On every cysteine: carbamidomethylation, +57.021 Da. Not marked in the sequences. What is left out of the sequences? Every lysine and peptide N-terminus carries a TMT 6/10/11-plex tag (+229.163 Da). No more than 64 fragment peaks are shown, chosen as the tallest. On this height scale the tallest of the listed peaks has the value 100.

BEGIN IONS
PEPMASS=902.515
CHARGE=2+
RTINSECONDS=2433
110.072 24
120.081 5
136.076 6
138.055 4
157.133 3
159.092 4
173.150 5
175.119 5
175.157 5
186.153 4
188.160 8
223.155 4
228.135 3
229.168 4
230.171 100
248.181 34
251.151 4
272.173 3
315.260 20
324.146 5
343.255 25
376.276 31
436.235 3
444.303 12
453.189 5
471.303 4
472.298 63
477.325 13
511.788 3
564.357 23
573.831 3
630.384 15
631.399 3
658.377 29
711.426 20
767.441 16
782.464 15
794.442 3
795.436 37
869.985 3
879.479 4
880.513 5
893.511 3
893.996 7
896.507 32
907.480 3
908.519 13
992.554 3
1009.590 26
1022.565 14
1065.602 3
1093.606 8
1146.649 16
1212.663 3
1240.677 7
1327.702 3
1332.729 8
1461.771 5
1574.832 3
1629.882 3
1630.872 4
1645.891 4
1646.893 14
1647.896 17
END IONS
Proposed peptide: IEWHLNAFSTK [confident]
Mods: only the fixed ones; Theoretical neutral mass: 1803.0085 Da; Explained intensity: 81%; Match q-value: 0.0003; From protein: Collagen alpha-1(XIV) chain (COL14A1, Q05707); Observed mass: 1803.015 Da
Fragment ions: 110.072 imm(H), 120.081 imm(F), 159.092 imm(W), 223.155 internal HL-CO, 228.135 internal LN, 230.171 whole tag, 251.151 internal HL, 315.260 a1, 324.146 internal WH, 343.255 b1, 376.276 y1, 436.235 internal HLNA, 444.303 a2, 453.189 internal EWH, 472.298 b2, 477.325 y2, 511.788 b6++, 564.357 y3, 573.831 y8++, 630.384 a3, 658.377 b3, 711.426 y4, 767.441 a4, 782.464 y5, 795.436 b4, 879.479 y6-NH3, 893.511 precursor-H2O++, 893.996 precursor-NH3++, 896.507 y6, 908.519 b5, 992.554 y7-NH3, 1009.590 y7, 1022.565 b6, 1065.602 a7, 1093.606 b7, 1146.649 y8, 1240.677 b8, 1327.702 b9, 1332.729 y9, 1461.771 y10

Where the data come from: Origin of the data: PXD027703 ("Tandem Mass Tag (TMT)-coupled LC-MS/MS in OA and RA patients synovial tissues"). The sample derives from Homo sapiens. Sample details: run type: fraction series; material: synovial tissue; mixed groups: rheumatoid arthritis pools and osteoarthritis pools; extract: high pH reversed-phase peptide fraction. Cleavage enzyme: trypsin. The peptide ions were fragmented by HCD; the mass spectrometer was Q Exactive.